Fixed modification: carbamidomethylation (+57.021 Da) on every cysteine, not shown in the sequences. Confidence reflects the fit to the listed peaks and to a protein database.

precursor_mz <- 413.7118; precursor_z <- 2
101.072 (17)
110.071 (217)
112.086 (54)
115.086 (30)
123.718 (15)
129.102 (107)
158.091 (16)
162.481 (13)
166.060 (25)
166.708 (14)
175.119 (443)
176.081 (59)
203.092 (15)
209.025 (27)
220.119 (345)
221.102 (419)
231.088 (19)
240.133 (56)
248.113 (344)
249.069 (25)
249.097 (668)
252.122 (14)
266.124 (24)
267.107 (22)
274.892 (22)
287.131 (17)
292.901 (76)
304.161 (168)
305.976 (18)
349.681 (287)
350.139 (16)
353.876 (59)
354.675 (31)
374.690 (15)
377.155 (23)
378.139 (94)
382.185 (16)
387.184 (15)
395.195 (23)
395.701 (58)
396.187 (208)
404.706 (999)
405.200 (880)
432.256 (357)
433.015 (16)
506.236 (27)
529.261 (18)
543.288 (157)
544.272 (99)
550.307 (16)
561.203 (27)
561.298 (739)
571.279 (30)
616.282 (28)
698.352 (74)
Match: QHDITGR, uncertain, 50%
Fragment assignments:
a1 101.072
immonium H 110.071
immonium R-17 112.086
y1-17 158.091
y1 175.119
b2-18 248.113
b2-17 249.097
b2 266.124
y6^2 349.681
internal-DITG 387.184
prec-18^2 404.706
prec-17^2 405.200
y5-18 543.288
y5-17 544.272
y5 561.298
y6 698.352

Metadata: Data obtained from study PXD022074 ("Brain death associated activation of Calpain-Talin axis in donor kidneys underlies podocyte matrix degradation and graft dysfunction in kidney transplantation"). The sample analysed here came from Homo sapiens. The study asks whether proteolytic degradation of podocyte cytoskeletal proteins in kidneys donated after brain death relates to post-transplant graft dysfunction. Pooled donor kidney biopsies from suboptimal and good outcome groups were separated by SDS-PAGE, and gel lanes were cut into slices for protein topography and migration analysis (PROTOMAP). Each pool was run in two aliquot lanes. Recorded for this sample: run type: fraction series; material: kidney cortex biopsy, pooled; fraction: gel slice 15. Cleaved with trypsin. The measurements were made on Q Exactive HF.